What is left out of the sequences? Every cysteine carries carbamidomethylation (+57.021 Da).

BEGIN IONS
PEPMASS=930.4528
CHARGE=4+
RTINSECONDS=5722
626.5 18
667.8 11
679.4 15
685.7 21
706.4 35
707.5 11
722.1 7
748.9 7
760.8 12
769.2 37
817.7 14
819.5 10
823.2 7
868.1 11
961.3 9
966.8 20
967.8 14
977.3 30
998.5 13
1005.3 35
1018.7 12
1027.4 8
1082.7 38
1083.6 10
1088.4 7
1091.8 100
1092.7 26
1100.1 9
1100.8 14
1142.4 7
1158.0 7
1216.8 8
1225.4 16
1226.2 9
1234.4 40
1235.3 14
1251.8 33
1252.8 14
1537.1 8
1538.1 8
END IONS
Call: ENAHPDRVVMSNLCSEITQPSTPSTFLPDLSFK picked at isotope +1
Match probability: 65%
Other candidates: ENAHPDRVVMSN[+0.9840]LCSEITQPSTPSTFLPDLSFK (10%); ENAHPDRVVMSNLCSEITQ[+0.9840]PSTPSTFLPDLSFK (5%); EN[+0.9840]AHPDRVVMSNLCSEITQPSTPSTFLPDLSFK (5%)
From protein: Ribonucleoside-diphosphate reductase (nrdE, Q601P3); Position in protein: 376-408
What each peak is, assuming the first:
626.5 y11^2
685.7 b18^3
706.4 y6
707.5 y6 iso1
760.8 b20^3
769.2 y14^2
819.5 y7
823.2 b22^3
966.8 y8
967.8 y8 iso1
977.3 b17^2
1018.7 b9
1082.7 b19-18^2
1091.8 b19^2
1142.4 b31^3
1225.4 b22-18^2
1234.4 b22^2
1251.8 y11
1252.8 y11 iso1
1537.1 y14
1538.1 y14 iso1

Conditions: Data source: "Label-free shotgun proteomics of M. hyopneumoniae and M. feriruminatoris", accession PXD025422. The study covers Mesomycoplasma hyopneumoniae 232 and Mycoplasma feriruminatoris. Sample conditions: strain: 232; material: cells; medium: Hayflick medium without glucose with 0.5% sodium pyruvate; time: 48 h growth. The protease used was trypsin. Spectra were recorded on LTQ Orbitrap Velos using CID fragmentation. Fragment tolerance: 0.5 m/z.